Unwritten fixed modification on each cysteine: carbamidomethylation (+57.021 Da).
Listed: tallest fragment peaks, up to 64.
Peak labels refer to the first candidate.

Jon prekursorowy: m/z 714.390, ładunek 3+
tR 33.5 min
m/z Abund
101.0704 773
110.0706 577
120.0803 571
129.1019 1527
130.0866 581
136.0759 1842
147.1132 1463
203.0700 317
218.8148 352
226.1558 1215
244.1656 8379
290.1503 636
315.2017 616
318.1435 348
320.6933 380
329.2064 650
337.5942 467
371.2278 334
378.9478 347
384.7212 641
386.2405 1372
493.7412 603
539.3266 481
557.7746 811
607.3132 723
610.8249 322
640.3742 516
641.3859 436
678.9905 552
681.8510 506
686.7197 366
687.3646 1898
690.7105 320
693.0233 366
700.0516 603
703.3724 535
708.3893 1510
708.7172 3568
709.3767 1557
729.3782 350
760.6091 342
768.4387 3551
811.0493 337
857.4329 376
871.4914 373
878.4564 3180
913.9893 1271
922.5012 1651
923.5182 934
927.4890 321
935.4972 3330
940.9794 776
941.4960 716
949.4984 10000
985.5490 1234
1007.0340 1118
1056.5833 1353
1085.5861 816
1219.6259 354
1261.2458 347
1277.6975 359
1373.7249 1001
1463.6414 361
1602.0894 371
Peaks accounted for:
y1 +K 147.1132
y2 +P 244.1656
y3 +A 315.2017
y4 +A 386.2405
y8 871.4914
y9 +N 985.5490
y10 +A 1056.5833
y11 +Y 1219.6259
y13 +PG 1373.7249
y13++ 687.3646
b4 539.3266
b5 +T 640.3742
b5++ 320.6933
b6 +Q 768.4387
b6++ 384.7212
b8 +PG 922.5012
b9 +Y 1085.5861
b15++ 878.4564
b16++ +A 913.9893
b17++ +A 949.4984
y1-H2O 129.1019
y1-NH3 130.0866
y2-H2O 226.1558
y16-NH3++ 857.4329
b17-NH3++ 940.9794
precursor-H2O+++ 708.3893
precursor-NH3+++ 708.7172
int. PGY 318.1435
immonium Q 101.0704
immonium Y 136.0759
ID: (ac)-VRIQTQPGYANTLRDAAPK, 99%
PTMs: acetylation on the N-terminus
Molecular formula: C93H153N29O29
Share of listed intensity explained: 72%
Cleavages seen: 11 of 18
Residues whose order the peaks leave open: V1-Q4, P7-G8, T12-D15

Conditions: The origin of the sample is Homo sapiens. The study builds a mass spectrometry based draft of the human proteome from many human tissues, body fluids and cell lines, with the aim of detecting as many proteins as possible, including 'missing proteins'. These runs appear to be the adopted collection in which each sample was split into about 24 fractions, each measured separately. Digested with trypsin. Frag. method: HCD.